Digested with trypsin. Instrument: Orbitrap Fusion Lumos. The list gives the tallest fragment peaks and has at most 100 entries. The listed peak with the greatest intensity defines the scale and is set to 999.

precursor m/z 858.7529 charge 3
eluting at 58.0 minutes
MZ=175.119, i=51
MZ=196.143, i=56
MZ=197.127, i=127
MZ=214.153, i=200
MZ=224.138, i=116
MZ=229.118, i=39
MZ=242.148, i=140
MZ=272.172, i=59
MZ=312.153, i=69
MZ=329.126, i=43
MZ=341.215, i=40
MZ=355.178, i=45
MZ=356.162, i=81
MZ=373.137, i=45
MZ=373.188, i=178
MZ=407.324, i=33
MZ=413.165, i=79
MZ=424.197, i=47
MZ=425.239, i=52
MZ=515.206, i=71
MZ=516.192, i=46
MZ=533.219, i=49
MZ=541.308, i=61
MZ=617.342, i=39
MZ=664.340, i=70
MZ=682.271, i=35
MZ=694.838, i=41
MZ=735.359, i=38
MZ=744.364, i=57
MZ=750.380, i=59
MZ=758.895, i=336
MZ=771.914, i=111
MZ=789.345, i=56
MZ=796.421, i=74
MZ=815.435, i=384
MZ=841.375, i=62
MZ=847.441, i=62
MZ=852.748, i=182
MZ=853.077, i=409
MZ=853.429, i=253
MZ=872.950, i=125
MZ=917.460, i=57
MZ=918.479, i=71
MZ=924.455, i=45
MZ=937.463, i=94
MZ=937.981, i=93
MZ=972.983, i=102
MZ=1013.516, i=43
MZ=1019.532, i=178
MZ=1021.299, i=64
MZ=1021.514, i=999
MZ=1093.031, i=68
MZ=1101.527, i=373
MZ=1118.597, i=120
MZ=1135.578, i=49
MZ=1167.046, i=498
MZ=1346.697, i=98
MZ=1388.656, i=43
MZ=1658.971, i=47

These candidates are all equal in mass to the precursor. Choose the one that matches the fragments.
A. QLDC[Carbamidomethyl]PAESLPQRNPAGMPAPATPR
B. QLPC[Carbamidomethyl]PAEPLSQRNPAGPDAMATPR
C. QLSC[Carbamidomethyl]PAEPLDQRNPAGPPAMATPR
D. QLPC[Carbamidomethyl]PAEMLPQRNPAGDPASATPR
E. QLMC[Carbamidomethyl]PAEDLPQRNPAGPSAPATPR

QLMC[Carbamidomethyl]PAEDLPQRNPAGPSAPATPR, choice E.

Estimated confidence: secure
Ion assignments:
1021.51 y20++
1167.05 y22++
853.08 prec-NH3+++
815.44 y16++
1101.53 b21++
758.90 y15++
853.43 y9
214.15 a2
852.75 prec-H2O+++
373.19 b3
242.15 b2
872.95 y17++
224.14 b2-H2O
972.98 y19++
937.46 y18++
356.16 b3-NH3
413.17 internal PAED
796.42 y8
515.21 b4-H2O
1093.03 y21-NH3++
541.31 y5
750.38 y15-NH3++
272.17 y2
175.12 y1
1135.58 y12
533.22 b4
516.19 b4-NH3
355.18 b3-H2O
329.13 internal C[Carbamidomethyl]PA
229.12 internal DL